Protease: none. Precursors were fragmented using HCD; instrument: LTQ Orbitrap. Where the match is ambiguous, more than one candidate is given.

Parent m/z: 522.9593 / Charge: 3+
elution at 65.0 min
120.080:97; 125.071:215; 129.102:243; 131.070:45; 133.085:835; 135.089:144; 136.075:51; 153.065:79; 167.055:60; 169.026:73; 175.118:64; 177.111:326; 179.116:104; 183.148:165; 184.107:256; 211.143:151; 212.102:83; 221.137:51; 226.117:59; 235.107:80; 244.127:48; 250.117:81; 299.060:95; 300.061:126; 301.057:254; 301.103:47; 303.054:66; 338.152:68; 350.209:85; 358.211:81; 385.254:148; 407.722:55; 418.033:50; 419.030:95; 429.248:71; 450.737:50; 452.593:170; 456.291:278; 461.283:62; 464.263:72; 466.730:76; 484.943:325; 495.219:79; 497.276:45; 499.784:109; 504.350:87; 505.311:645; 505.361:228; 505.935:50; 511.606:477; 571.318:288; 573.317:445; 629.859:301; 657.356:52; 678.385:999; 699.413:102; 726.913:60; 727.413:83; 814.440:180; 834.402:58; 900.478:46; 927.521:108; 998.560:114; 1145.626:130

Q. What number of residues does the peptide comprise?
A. 14 residues long.

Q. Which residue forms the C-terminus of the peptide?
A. Residue: arginine (R).

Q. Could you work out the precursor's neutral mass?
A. Taking the proton mass 1.00728 off the m/z and then multiplying by 3 gives 1565.856 Da.

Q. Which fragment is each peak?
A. immonium F 120.080, y1 175.118, a2 184.107, b2 212.102, y6^2+ 350.209, int PLF 358.211, y3 385.254, y7^2+ 407.722, int PLFA 429.248, y12^3+ 452.593, y4 456.291, y8^2+ 464.263, y13^3+ 484.943, y9^2+ 499.784, y5 571.318, y10^2+ 573.317, y11^2+ 629.859, int PLFALD 657.356, y12^2+ 678.385, y6 699.413, y13^2+ 726.913, y13^2+ iso1 727.413, y7 814.440, y8 927.521, y9 998.560, y10 1145.626

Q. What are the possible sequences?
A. NPPLFALDKDAPLR [0.99]